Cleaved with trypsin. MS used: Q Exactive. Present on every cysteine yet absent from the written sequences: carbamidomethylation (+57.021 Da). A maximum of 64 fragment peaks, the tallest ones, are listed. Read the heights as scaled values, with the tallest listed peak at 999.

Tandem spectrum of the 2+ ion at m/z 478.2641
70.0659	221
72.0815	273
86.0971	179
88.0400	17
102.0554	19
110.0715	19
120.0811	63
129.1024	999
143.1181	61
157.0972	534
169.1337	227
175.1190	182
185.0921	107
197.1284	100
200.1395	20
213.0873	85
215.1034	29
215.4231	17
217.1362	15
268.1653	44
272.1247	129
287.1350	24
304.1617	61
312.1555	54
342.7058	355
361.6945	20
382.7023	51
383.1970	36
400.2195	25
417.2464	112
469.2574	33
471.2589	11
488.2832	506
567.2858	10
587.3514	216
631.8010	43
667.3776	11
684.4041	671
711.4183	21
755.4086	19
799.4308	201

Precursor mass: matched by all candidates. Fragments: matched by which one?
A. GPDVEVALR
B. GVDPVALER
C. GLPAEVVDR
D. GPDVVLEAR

B
Matched b and y ions by option: 2 for A, 11 for B, 3 for C and 3 for D.

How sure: very high, 99%
What each peak is: a2 (129.1024) | y6 (684.4041) | b2 (157.0972) | y4 (488.2832) | y6(2+) (342.7058) | V immonium (72.0815) | int PV-CO (169.1337) | P immonium (70.0659) | y5 (587.3514) | y7 (799.4308) | y1 (175.1190) | L/I immonium (86.0971) | b3 (272.1247) | y3 (417.2464) | int DP-CO (185.0921) | int PV (197.1284) | int DP (213.0873) | y2 (304.1617) | int VDP (312.1555) | int PVA (268.1653) | prec-H2O(2+) (469.2574) | int VD (215.1034) | y7(2+) (400.2195) | y2-NH3 (287.1350) | E immonium (102.0554) | D immonium (88.0400) | y6-NH3 (667.3776) | y4-NH3 (471.2589)